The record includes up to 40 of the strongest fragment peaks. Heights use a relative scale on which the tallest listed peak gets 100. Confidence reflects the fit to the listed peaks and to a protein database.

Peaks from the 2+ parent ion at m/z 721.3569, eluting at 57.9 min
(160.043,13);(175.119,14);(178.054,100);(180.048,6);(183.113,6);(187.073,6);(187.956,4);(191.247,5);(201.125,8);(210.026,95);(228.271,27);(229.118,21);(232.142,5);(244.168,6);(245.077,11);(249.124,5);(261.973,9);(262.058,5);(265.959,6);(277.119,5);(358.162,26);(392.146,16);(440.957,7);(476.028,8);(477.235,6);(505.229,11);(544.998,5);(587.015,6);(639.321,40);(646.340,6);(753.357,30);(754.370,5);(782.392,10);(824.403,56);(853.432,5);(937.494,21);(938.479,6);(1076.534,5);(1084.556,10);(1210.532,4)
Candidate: LDEFLANPETHR
P(correct): 99%
Mods: none | Monoisotopic mass: 1440.6997 Da | Precursor error: -0.3 ppm | Matched intensity: 36% | Bonds covered: 6 of 11 | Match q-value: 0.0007 | Measured neutral mass: 1440.699 Da | Order taken from the database: L1-D2, A6-N7, P8-H11
Matched peaks:
(160.043,13) <unknown>;(175.119,14) <y(1)>;(178.054,100) <unknown>;(180.048,6) <unknown>;(183.113,6) <unknown>;(187.073,6) <unknown>;(187.956,4) <unknown>;(191.247,5) <unknown>;(201.125,8) <a(2)>;(210.026,95) <unknown>;(228.271,27) <unknown>;(229.118,21) <b(2)>;(232.142,5) <unknown>;(244.168,6) <unknown>;(245.077,11) <unknown>;(249.124,5) <unknown>;(261.973,9) <unknown>;(262.058,5) <unknown>;(265.959,6) <unknown>;(277.119,5) <unknown>;(358.162,26) <b(3)>;(392.146,16) <int. DEF>;(440.957,7) <unknown>;(476.028,8) <unknown>;(477.235,6) <a(4)>;(505.229,11) <b(4)>;(544.998,5) <unknown>;(587.015,6) <unknown>;(639.321,40) <y(5)>;(646.340,6) <unknown>;(753.357,30) <unknown>;(754.370,5) <unknown>;(782.392,10) <unknown>;(824.403,56) <y(7)>;(853.432,5) <unknown>;(937.494,21) <y(8)>;(938.479,6) <unknown>;(1076.534,5) <unknown>;(1084.556,10) <y(9)>;(1210.532,4) <unknown>

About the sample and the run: Origin (species): Temnothorax nylanderi. Proteins were cut into peptides with trypsin. Note that the data were acquired on Q Exactive HF with HCD fragmentation.